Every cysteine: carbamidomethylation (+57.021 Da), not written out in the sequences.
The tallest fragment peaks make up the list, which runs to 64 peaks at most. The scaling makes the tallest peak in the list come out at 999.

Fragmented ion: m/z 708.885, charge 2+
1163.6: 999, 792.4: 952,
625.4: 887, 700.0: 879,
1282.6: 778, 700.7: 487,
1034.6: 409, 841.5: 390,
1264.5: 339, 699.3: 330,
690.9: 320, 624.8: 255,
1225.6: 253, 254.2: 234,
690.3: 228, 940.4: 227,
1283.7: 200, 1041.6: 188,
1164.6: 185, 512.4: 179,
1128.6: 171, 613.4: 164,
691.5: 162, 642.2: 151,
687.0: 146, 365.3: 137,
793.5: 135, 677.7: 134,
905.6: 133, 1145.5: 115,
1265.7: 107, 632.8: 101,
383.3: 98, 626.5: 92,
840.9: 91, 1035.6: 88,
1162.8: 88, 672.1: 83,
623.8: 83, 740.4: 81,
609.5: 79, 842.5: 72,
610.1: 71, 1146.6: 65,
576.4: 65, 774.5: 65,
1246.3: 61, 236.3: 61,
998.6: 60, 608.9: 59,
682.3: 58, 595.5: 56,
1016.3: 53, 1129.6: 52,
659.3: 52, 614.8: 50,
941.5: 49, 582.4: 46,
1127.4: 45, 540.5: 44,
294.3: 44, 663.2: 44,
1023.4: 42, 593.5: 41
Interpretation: K[+6.0201]GPSTVTDLEETK[+6.0201]
Assignment confidence: 0.99
PTMs: a heavy SILAC label on K1 and a heavy SILAC label on K13; Calculated monoisotopic mass: 1415.7546 Da; Intensity explained: 77%; Cleavages seen: 12 of 12; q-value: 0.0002; Protein: AP-2 complex subunit alpha-2 (Ap2a2, P17427); Taxon: Mus musculus; Neutral mass: 1415.755 Da; Order not fixed by the main ion series: none
Fragment assignments: 236.3 (y2-H2O); 254.2 (y2); 365.3 (y3-H2O); 383.3 (y3); 512.4 (y4); 576.4 (b6); 582.4 (b11^2+); 613.4 (y11^2+); 625.4 (y5); 626.5 (y5 13C); 632.8 (b12^2+ or y12-H2O^2+); 642.2 (y12^2+); 659.3 (b7-H2O); 700.0 (precursor-H2O^2+); 700.7 (precursor-NH3^2+); 740.4 (y6); 774.5 (b8-H2O); 792.4 (b8); 793.5 (b8 13C); 841.5 (y7); 842.5 (y7 13C); 905.6 (b9); 940.4 (y8); 941.5 (y8 13C); 1023.4 (y9-H2O); 1034.6 (b10); 1035.6 (b10 13C); 1041.6 (y9); 1128.6 (y10); 1129.6 (y10 13C); 1145.5 (b11-H2O); 1163.6 (b11); 1164.6 (b11 13C); 1225.6 (y11); 1264.5 (b12); 1282.6 (y12); 1283.7 (y12 13C)

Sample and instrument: Origin (species): Mus musculus. The sample: strain: TtT/GF; material: cultured cells; silac mix: vehicle (light) and SB431542 TGFβ receptor I inhibitor (heavy); fraction: fraction 5. Enzymatic digestion was performed using trypsin. MS/MS acquired on LTQ Orbitrap. Fragment m/z values are accurate only to about 0.5.